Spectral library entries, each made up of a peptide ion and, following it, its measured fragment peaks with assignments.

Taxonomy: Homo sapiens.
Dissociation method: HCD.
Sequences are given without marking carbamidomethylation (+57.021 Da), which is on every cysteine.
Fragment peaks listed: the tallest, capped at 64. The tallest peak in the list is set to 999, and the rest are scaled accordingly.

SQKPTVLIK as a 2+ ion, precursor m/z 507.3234
110.072 <16>
129.103 <606> [y1-H2O]
130.087 <116> [y1-NH3]
147.113 <192> [y1]
164.035 <19>
175.120 <16>
181.061 <119>
181.097 <29> [int. PT-H2O]
188.103 <24> [a2]
198.088 <23> [b2-H2O]
199.072 <64> [b2-NH3]
199.107 <22> [int. PT]
213.161 <13> [int. VL]
216.098 <336> [b2]
226.155 <15> [int. KP]
239.150 <40>
240.134 <119>
242.186 <18> [y2-H2O]
260.197 <112> [y2]
280.130 <37>
280.166 <62> [int. PTV-H2O]
288.204 <20>
291.146 <25>
298.176 <125> [int. PTV]
309.157 <13>
322.159 <16>
326.182 <19> [b3-H2O]
327.166 <45> [b3-NH3]
344.193 <25> [b3]
370.688 <83>
373.281 <73> [y3]
383.266 <66>
391.264 <40> [y7-NH3^2+]
393.251 <25>
399.777 <102> [y7^2+]
411.261 <260> [int. PTVL]
426.273 <23> [int. KPTV]
431.238 <17>
454.800 <32> [y8-H2O^2+]
455.294 <43> [y8-NH3^2+]
457.280 <22>
469.293 <13>
472.350 <33> [y4]
480.797 <80>
496.351 <31>
498.810 <28> [precursor-NH3^2+]
524.346 <119> [int. PTVLI]
539.355 <73>
573.397 <36> [y5]
613.371 <13> [a6]
623.352 <13> [b6-H2O]
641.363 <90> [b6]
643.316 <92>
652.440 <123> [y6-H2O]
670.451 <999> [y6]
701.397 <14>
736.432 <23> [b7-H2O]
740.370 <55>
754.446 <143> [b7]
780.534 <36> [y7-H2O]
798.545 <403> [y7]
849.526 <17> [b8-H2O]
850.513 <13>
867.531 <53> [b8]
Probability correct: 0.99

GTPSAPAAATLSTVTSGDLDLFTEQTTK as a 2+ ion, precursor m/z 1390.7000
115.088 <66>
120.082 <95> [Imm-F]
138.056 <153>
159.093 <102>
159.114 <121>
167.081 <66> [int. PS-H2O]
169.099 <65> [int. AP]
183.114 <65>
185.093 <64> [int. PS]
187.109 <127>
204.087 <100>
212.105 <67>
226.119 <109> [int. AAT-H2O]
238.122 <263> [b3-H2O]
240.135 <87> [int. APA]
244.130 <68> [int. AAT]
248.164 <74> [y2]
301.153 <105>
311.172 <144> [int. APAA]
373.599 <87>
376.151 <78>
396.190 <300> [b5-H2O]
414.201 <148> [b5]
458.240 <117>
465.201 <143>
477.269 <164> [y4]
495.265 <122>
535.281 <323>
552.287 <88>
553.280 <144>
564.288 <115> [b7-H2O]
606.316 <99> [y5]
635.322 <110> [b8-H2O]
644.708 <86>
667.337 <134>
706.355 <176> [b9-H2O]
707.365 <337> [y6]
762.414 <113>
780.416 <97>
807.418 <121> [b10-H2O]
854.433 <130> [y7]
870.467 <127>
902.486 <127>
915.473 <135>
967.514 <347> [y8]
1069.567 <148>
1072.508 <123>
1082.543 <159> [y9]
1105.818 <134>
1178.096 <118>
1184.094 <359> [y23^2+]
1195.619 <131> [y10]
1225.637 <112> [b14]
1311.675 <701> [y26^2+]
1312.647 <115>
1367.676 <312> [y12]
1368.666 <322>
1454.703 <414> [y13]
1555.771 <999> [y14]
1654.844 <342> [y15]
1755.881 <304> [y16]
1842.909 <596> [y17]
2057.111 <173>
2169.828 <150>
Probability correct: 0.99